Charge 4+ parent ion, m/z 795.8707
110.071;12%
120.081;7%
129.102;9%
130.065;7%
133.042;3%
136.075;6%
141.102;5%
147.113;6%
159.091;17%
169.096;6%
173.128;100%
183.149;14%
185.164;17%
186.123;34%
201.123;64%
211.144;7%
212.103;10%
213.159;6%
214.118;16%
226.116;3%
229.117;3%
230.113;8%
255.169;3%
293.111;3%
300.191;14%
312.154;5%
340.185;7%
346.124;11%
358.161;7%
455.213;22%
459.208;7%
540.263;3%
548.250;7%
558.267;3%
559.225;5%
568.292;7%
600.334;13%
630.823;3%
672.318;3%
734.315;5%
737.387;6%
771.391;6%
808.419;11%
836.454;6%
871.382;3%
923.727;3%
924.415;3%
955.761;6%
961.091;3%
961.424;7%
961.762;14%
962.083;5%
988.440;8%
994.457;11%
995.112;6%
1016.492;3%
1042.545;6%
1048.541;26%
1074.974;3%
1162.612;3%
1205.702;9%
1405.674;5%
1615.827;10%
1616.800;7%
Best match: SLVLQRPQTWADC(+57.02)VTWAC(+57.02)HHWHTQY
Confidence in the match: weak, 60%
Competing matches: -
Observed mass: 3179.454 Da
Matched peaks:
* 548.250 = y4
* 734.315 = y5 +W
* 871.382 = y6 +H
* 961.091 = y22(3+)
* 201.123 = b2 +SL
* 300.191 = b3 +V
* 293.111 = y2-NH3
* 173.128 = a2
* 110.071 = H immonium
* 133.042 = C(cam) immonium
* 136.075 = Y immonium
* 159.091 = W immonium
* 961.424 = y22(3+) isotope
* 961.762 = y22(3+) 2nd isotope

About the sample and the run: The sample under study is from Homo sapiens. These are HCD spectra.